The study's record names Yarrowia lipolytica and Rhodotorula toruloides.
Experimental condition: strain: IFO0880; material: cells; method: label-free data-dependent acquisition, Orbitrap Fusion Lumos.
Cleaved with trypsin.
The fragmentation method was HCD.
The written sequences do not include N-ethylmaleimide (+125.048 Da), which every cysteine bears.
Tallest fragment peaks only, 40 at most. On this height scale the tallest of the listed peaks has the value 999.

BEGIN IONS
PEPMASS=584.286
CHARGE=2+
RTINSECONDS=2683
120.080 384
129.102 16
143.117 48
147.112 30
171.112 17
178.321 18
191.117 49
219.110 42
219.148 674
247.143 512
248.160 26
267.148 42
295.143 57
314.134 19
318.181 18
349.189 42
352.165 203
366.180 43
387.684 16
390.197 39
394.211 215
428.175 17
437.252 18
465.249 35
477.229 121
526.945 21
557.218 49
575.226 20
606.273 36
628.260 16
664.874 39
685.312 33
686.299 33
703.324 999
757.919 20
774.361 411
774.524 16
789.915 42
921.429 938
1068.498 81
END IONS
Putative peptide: VFFAPESNEK (99%)
Modified residues: none | Theoretical neutral mass: 1166.5608 Da | Bond coverage: 8 of 9 | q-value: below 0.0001 | Order taken from the database: N8-E9
Labelled peaks: 147.112 = y1, 390.197 = y3, 477.229 = y4, 606.273 = y5, 703.324 = y6, 352.165 = y6++, 774.361 = y7, 387.684 = y7++, 921.429 = y8, 1068.498 = y9, 247.143 = b2, 394.211 = b3, 465.249 = b4, 129.102 = y1-H2O, 685.312 = y6-H2O, 686.299 = y6-NH3, 219.148 = a2, 437.252 = a4, 191.117 = int. FA-CO, 219.110 = int. FA, 267.148 = int. FF-CO, 295.143 = int. FF, 314.134 = int. PES, 366.180 = int. FFA, 428.175 = int. PESN, 557.218 = int. PESNE, 120.080 = imm. F